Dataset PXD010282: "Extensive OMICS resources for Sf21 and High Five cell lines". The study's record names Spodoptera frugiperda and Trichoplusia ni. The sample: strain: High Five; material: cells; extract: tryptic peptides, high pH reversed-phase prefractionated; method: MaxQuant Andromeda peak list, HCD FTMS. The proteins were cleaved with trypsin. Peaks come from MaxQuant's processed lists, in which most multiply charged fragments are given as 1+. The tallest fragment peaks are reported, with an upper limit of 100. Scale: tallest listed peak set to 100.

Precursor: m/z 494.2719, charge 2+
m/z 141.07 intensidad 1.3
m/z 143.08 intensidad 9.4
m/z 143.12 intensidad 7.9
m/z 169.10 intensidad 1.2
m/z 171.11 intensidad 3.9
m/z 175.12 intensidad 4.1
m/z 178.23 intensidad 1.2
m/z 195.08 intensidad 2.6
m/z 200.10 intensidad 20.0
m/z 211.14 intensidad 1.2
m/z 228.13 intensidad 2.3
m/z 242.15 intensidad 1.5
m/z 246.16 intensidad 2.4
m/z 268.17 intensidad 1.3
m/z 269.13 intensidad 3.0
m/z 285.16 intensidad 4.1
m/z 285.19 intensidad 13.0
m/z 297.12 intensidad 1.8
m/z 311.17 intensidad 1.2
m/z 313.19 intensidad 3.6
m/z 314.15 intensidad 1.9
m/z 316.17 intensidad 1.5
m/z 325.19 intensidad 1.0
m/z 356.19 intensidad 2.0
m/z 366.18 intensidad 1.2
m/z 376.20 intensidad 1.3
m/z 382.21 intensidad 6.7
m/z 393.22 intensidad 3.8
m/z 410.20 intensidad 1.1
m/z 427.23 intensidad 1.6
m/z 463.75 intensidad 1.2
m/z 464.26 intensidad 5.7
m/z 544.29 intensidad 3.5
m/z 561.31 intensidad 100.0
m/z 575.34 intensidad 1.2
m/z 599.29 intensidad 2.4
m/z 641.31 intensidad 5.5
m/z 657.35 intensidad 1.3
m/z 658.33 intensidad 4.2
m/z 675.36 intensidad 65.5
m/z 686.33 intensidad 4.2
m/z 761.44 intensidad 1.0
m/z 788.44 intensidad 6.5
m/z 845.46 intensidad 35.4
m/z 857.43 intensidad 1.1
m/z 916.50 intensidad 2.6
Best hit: AAGLNPAFAR, probability 0.99
Modifications: none | Chemical formula: C44H70N14O12 | Monoisotopic mass: 986.5298 Da | Cleavages seen: 9 of 9 | Precursor neutral mass: 986.529 Da | Order not shown by the fragments: none
What each peak is: y1 (175.12), y2 (246.16), y3 (393.22), y4 (464.26), y5 (561.31), y6 (675.36), y7 (788.44), y8 (845.46), y9 (916.50), b2 (143.08), b3 (200.10), b4 (313.19), b5 (427.23), y3-17 (376.20), y5-17 (544.29), y6-17 (658.33), b5-17 (410.20), a4 (285.19), internal GL-28 (143.12), internal PA (169.10), internal GL (171.11), internal LN (228.13), internal AGL (242.15), internal GLN (285.16), internal PAF (316.17), internal LNP (325.19), internal AGLN (356.19), internal GLNP (382.21)